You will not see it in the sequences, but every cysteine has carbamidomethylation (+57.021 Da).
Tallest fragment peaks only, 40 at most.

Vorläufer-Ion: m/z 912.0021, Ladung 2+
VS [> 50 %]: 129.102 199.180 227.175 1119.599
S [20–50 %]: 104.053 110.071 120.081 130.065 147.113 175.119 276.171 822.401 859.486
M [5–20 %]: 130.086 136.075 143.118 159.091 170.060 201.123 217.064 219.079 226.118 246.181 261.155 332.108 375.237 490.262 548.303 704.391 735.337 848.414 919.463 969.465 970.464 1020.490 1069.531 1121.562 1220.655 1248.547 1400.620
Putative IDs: {"FKVDLTPYPTISSINK": "firm, 99%"}
Bonds covered: 9 of 15
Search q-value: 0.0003
Protein: Maleylacetoacetate isomerase (GSTZ1, O43708)
Protein's organism: Homo sapiens
Fragment ions: imm F at 120.081 | y1-18 at 129.102 | y1-17 at 130.086 | imm Y at 136.075 | y1 at 147.113 | y2 at 261.155 | b2 at 276.171 | b3 at 375.237 | b4 at 490.262 | y5 at 548.303 | b6 at 704.391 | y8 at 859.486 | y10 at 1119.599 | y11 at 1220.655

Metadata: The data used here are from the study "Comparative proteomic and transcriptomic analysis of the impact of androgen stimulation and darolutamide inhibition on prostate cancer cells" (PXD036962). Derived from Homo sapiens. Sample details: strain: VCaP; material: prostate cancer cell line. For digestion, trypsin was used. Mass spectrometer Q Exactive Plus, fragmentation HCD.